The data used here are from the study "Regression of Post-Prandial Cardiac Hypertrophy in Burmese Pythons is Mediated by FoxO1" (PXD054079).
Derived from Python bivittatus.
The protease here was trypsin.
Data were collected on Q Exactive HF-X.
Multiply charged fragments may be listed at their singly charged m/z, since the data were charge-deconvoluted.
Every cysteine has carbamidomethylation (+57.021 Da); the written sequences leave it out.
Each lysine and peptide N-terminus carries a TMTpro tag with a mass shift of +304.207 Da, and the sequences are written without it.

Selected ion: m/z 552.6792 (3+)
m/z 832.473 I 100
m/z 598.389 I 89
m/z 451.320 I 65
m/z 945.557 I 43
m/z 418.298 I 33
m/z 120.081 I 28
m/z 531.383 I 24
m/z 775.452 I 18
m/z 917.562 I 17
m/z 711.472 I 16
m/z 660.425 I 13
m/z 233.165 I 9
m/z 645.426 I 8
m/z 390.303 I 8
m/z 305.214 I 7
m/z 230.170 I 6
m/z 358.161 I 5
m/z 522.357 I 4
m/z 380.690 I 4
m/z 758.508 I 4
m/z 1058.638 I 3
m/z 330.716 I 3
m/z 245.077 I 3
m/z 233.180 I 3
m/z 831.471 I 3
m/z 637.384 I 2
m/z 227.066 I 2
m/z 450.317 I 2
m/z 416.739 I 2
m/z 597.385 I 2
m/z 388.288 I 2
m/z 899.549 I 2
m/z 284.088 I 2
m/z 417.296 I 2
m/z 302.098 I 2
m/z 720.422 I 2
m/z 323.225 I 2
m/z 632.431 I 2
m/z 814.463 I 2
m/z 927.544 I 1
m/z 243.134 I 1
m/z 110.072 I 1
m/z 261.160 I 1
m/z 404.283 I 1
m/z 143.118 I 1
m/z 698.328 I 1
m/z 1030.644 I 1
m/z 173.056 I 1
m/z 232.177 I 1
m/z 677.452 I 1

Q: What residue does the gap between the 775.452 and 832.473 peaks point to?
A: It works out to 57.021, which fits glycine (G) (residue mass 57.021).

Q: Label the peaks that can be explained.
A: 832.473: b(5), 598.389: y(2), 451.320: y(1), 945.557: b(6), 418.298: b(1), 120.081: imm. F, 531.383: b(2), 775.452: b(4), 917.562: a(6), 711.472: y(3), 660.425: b(3), 233.165: internal LF-CO, 390.303: a(1), 305.214: cleaved tag, 358.161: internal LEN[Deamidated], 1058.638: b(7), 245.077: internal EN[Deamidated], 227.066: internal EN[Deamidated]-H2O, 284.088: internal EN[Deamidated]G-H2O, 302.098: internal EN[Deamidated]G, 632.431: a(3), 814.463: b(5)-H2O, 927.544: b(6)-H2O, 243.134: internal LE, 261.160: internal LF, 1030.644: a(7), 173.056: internal N[Deamidated]G

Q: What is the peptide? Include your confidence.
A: ILEN[Deamidated]GLLFK
Chance of being right: 99%

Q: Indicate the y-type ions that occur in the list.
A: y1, y2 and y3.